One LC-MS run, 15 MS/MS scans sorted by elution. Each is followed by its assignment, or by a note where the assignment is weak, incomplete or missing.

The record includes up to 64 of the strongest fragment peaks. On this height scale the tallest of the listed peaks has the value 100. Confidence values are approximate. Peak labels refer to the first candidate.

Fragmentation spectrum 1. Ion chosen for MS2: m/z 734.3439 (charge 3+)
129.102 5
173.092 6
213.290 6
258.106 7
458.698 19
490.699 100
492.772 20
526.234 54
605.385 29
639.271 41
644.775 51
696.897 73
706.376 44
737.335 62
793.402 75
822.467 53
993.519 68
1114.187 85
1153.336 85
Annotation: [(706.38, "y(7)"), (793.40, "y(8) +S"), (993.52, "y(10) +SL"), (490.70, "b(8) 2+"), (129.10, "y(1)-H2O"), (639.27, "b(11)-H2O 2+")]
Peptide: (ac)-AQTHHTM(ox)DVESLSSSEGKAK
Probability correct: 60%

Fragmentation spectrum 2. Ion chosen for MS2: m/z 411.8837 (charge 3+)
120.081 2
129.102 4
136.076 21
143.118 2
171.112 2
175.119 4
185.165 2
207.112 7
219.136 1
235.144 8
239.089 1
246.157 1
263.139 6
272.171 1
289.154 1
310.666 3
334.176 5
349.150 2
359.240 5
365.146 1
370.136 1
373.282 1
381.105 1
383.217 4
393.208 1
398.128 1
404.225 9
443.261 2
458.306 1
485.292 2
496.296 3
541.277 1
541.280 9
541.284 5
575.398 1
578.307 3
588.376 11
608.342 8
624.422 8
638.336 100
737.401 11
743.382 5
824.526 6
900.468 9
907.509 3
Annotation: [(175.12, "y(1) +R"), (404.23, "y(4) +TAG"), (541.28, "y(5) +H"), (638.34, "y(6) +P"), (737.40, "y(7) +V"), (900.47, "y(8) +Y"), (334.18, "b(3) +YAV"), (310.67, "y(6)-H2O 2+"), (207.11, "a(2)"), (143.12, "int AV-CO"), (171.11, "int AV"), (235.14, "int VY-CO"), (263.14, "int VY"), (136.08, "Y immonium")]
Peptide: YAVYVPHTAGR
Probability correct: 98%
Calculated monoisotopic mass: 1232.6302 Da
Protein: Small ribosomal subunit protein uS7 domain-containing protein (CHLRE_06g290950v5, A0A2K3DQA6)

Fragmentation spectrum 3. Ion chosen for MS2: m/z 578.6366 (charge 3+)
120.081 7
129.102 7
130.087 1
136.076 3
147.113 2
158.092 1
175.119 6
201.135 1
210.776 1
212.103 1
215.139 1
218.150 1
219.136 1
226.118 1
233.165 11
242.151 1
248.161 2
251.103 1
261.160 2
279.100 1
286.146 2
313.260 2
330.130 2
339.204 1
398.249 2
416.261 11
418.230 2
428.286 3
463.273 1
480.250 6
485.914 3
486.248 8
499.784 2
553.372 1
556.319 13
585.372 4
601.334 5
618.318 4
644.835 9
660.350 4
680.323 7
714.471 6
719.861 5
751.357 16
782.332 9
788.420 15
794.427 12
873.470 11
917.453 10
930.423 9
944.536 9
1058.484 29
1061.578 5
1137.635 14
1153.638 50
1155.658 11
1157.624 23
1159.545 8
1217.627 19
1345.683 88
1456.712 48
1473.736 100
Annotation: [(175.12, "y(1) +R"), (416.26, "y(3) +QI"), (788.42, "y(7)"), (944.54, "y(8) +R"), (1217.63, "y(11) +GTD"), (644.84, "y(12) 2+ +A"), (1345.68, "y(13) +G"), (1473.74, "y(14) +Q"), (261.16, "b(2) +FL"), (158.09, "y(1)-NH3"), (398.25, "y(3)-H2O"), (1456.71, "y(14)-NH3"), (233.17, "a(2)"), (242.15, "int LQ"), (120.08, "F immonium")]
Peptide: FLQGAGTDRGTVDQIR
Probability correct: 99%
Calculated monoisotopic mass: 1732.8856 Da
Protein: Phototropin (PHOT, Q8LPD9)

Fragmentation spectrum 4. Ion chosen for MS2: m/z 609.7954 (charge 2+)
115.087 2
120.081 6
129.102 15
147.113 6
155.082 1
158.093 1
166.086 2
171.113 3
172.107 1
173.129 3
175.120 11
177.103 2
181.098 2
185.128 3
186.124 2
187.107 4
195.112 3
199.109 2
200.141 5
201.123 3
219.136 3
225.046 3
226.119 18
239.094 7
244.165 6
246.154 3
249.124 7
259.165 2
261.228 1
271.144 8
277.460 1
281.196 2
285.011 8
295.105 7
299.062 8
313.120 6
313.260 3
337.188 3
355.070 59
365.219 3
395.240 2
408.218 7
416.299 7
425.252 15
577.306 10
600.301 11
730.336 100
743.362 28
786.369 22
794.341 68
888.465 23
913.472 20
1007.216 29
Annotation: [(166.09, "y(1) +F"), (313.12, "y(2) +M(ox)"), (794.34, "y(7)"), (200.14, "b(2) +KA"), (425.25, "b(4) +PQ"), (249.12, "y(2)-CH4SO"), (888.47, "b(9)-H2O"), (120.08, "F immonium")]
Peptide: KAPQPPEGTM(ox)F
Probability correct: 90%
Calculated monoisotopic mass: 1217.5751 Da
Protein: Ubiquitin-conjugating enzyme E2 isoform (UBCX, Q8VZX3)

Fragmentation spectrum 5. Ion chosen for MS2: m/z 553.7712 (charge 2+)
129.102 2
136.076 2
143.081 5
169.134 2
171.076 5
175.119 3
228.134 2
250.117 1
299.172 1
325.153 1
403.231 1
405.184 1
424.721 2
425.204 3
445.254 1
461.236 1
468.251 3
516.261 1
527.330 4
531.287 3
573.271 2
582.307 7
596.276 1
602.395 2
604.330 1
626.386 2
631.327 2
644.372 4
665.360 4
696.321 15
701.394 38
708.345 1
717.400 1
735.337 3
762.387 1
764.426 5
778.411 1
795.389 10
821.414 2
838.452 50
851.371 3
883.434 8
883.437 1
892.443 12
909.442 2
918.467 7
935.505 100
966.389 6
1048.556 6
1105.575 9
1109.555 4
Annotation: [(425.20, "y(3) +YDK"), (696.32, "y(6) +DGV"), (795.39, "y(7) +V"), (892.44, "y(8) +P"), (129.10, "y(1)-H2O"), (136.08, "Y immonium")]
Peptide: VDPVDGVYDK
Probability correct: 90%
Calculated monoisotopic mass: 1105.5292 Da
Protein: V-ATPase proteolipid subunit C-like domain-containing protein (CHLRE_12g529100v5, A8J588)

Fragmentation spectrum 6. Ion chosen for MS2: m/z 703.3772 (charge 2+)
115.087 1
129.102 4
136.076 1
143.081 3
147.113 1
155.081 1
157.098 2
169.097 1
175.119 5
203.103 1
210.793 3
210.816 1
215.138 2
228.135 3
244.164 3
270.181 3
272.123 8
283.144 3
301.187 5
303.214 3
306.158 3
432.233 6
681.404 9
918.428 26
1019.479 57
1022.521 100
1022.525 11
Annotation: [(147.11, "y(1) +K"), (681.40, "y(6)"), (1022.53, "y(9) +PED"), (157.10, "b(2) +GV"), (270.18, "b(3) +L"), (129.10, "a(2)")]
Peptide: GVLNPEDQGVLHK
Probability correct: 90%
Calculated monoisotopic mass: 1404.7361 Da
Protein: DNA-directed RNA polymerase subunit beta N-terminal section (rpoB1, Q8HTL6)

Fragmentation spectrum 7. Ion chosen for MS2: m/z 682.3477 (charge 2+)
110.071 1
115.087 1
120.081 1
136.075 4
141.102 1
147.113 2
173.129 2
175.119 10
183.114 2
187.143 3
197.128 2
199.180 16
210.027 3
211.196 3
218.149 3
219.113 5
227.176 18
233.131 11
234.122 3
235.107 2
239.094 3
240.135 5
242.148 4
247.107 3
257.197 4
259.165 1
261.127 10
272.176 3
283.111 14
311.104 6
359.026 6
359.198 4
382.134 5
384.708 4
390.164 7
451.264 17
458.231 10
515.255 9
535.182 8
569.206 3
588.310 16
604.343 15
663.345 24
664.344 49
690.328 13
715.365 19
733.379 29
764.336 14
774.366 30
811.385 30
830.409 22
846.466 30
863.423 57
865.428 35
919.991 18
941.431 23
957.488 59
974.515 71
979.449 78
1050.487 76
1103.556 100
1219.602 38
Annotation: [(175.12, "y(1) +R"), (604.34, "y(5)"), (733.38, "y(6) +E"), (846.47, "y(7) +L"), (974.52, "y(8) +Q"), (1103.56, "y(9) +E"), (261.13, "b(2) +M(ox)L"), (390.16, "b(3) +E"), (715.37, "y(6)-H2O"), (957.49, "y(8)-NH3"), (197.13, "b(2)-CH4SO"), (233.13, "a(2)")]
Peptide: M(ox)LEQLETIQSR
Probability correct: 99%
Calculated monoisotopic mass: 1362.6813 Da
Protein: Corrinoid adenosyltransferase MMAB (CHLRE_01g005850v5, A0A2K3E513)

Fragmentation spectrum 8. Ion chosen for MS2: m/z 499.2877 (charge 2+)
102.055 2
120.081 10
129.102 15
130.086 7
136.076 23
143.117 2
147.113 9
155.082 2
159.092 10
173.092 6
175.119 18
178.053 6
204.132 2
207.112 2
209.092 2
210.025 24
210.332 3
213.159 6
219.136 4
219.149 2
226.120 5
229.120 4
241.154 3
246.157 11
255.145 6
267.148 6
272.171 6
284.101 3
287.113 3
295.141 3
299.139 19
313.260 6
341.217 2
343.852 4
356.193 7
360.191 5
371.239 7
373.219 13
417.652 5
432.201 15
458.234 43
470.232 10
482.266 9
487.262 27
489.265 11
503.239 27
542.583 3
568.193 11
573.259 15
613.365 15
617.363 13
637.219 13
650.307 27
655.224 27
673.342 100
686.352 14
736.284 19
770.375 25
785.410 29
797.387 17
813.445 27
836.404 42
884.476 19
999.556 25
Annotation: [(175.12, "y(1) +R"), (246.16, "y(2) +A"), (458.23, "y(4) +PD"), (573.26, "y(5) +D"), (686.35, "y(6) +L"), (785.41, "y(7) +V"), (884.48, "y(8) +V"), (213.16, "b(2) +IV")]
Peptide: IVVLDPDAR
Probability correct: 99%
Calculated monoisotopic mass: 996.5604 Da
Protein: procollagen-proline 4-dioxygenase (CHLRE_14g626200v5, A0A2K3CYD1)

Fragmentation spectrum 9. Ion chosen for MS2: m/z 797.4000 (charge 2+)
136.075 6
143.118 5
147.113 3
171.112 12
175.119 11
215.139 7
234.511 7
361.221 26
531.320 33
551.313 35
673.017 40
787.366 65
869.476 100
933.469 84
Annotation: [(175.12, "y(1) +R"), (361.22, "y(3) +SV"), (531.32, "y(5) +GL"), (933.47, "y(9)"), (171.11, "b(2) +VA"), (869.48, "y(9)-CH4SO"), (143.12, "a(2)")]
Peptide: VALTEM(ox)GPTM(ox)GLSVR
Probability correct: 90%
Calculated monoisotopic mass: 1592.7902 Da
Protein: Ribosome production factor 2 homolog (CHLRE_03g197000v5, A8IWU0)

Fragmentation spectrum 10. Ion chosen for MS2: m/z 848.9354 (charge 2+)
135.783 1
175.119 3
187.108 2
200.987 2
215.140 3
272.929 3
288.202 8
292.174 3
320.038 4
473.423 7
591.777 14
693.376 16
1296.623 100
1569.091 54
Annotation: [(175.12, "y(1) +R"), (693.38, "y(7)"), (1296.62, "y(13)"), (187.11, "b(2) +SV"), (591.78, "y(12)-NH3 2+"), (215.14, "int IT")]
Peptide: SVITPTGNAYSGVGFAR
Probability correct: 90%
Calculated monoisotopic mass: 1695.8580 Da

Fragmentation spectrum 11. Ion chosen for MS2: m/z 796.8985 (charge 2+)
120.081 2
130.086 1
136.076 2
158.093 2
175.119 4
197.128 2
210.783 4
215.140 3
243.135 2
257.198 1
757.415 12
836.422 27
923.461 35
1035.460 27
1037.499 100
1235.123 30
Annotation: [(175.12, "y(1) +R"), (836.42, "y(8)"), (923.46, "y(9) +S"), (1037.50, "y(10) +N"), (243.14, "b(2) +EI"), (158.09, "y(1)-NH3"), (215.14, "a(2)"), (120.08, "F immonium")]
Peptide: EIEALNSGTGGLFER
Probability correct: 90%
Calculated monoisotopic mass: 1591.7842 Da
Protein: Thioredoxin domain-containing protein (CHLRE_02g142351v5, A0A2K3E434)

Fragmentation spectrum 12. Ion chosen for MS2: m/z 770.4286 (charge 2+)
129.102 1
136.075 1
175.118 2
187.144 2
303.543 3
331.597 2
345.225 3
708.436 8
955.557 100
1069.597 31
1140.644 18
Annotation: [(175.12, "y(1) +R"), (345.23, "y(3) +GI"), (955.56, "y(9)"), (1069.60, "y(10) +N"), (1140.64, "y(11) +A")]
Peptide: IANTANPGTILEGIR
Probability correct: 90%
Calculated monoisotopic mass: 1538.8417 Da
Protein: Transmembrane 9 superfamily member (CHLRE_12g494350v5, A0A2K3D1S0)

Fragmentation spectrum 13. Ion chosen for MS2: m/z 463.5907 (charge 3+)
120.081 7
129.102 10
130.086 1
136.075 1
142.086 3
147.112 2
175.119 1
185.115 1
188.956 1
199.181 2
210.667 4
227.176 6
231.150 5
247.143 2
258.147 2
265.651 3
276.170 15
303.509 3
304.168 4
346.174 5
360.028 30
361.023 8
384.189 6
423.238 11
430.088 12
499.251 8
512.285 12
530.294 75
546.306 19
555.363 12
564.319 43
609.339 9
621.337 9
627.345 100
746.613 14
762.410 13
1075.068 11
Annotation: [(147.11, "y(1) +K"), (530.29, "y(5)"), (265.65, "y(5) 2+"), (627.35, "y(6) +P"), (142.09, "b(1) +(ac)-V"), (564.32, "b(4) +FKF"), (129.10, "y(1)-H2O"), (130.09, "y(1)-NH3"), (258.15, "y(2)-NH3"), (512.29, "y(5)-H2O"), (609.34, "y(6)-H2O"), (546.31, "b(4)-H2O"), (276.17, "int FK"), (346.17, "int FPT"), (384.19, "int PGTQ"), (423.24, "int FKF"), (120.08, "F immonium")]
Peptide: (ac)-VFKFPTPPGTQK
Probability correct: 90%
Calculated monoisotopic mass: 1387.7500 Da
Protein: Chlorophyll a-b binding protein CP29 (Lhcb4, Q93WD2)

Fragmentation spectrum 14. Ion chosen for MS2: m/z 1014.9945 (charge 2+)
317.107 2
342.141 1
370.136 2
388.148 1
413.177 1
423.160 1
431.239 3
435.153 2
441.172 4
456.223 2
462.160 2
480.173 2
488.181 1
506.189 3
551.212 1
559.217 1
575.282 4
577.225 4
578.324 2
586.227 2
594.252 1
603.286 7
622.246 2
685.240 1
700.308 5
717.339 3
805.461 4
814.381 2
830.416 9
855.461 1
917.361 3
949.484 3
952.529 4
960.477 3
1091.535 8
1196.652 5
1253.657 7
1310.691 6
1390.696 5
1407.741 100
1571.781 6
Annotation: [(578.32, "y(5)"), (805.46, "y(7) +NL"), (952.53, "y(8) +F"), (1196.65, "y(10) +PF"), (1253.66, "y(11) +G"), (1310.69, "y(12) +G"), (1407.74, "y(13) +P"), (317.11, "b(4)"), (388.15, "b(5) +A"), (622.25, "b(7) +AY"), (1390.70, "y(13)-NH3"), (370.14, "b(5)-H2O"), (441.17, "b(6)-H2O"), (594.25, "a(7)"), (456.22, "int PGGPF")]
Peptide: GSGDAAYPGGPFFNLFNLGK
Probability correct: 90%
Calculated monoisotopic mass: 2027.9741 Da

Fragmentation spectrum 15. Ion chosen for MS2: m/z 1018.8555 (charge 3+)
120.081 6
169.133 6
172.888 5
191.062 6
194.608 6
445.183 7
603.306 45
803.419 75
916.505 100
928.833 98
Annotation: [(603.31, "y(6)"), (803.42, "y(8) +IS"), (916.51, "y(9) +L"), (120.08, "F immonium")]
Peptide: TDGTLGEVFEQISSSDFVILLISDAAQAK
Probability correct: 60%

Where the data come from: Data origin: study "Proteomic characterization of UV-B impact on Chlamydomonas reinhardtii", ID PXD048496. Species: Chlamydomonas reinhardtii. Recorded for this sample: material: cells, membrane-enriched pellet; treatment: control (UV-B blocked); time: 16 h; medium: High Salt Medium. For digestion, trypsin was used. The instrument was Q Exactive HF.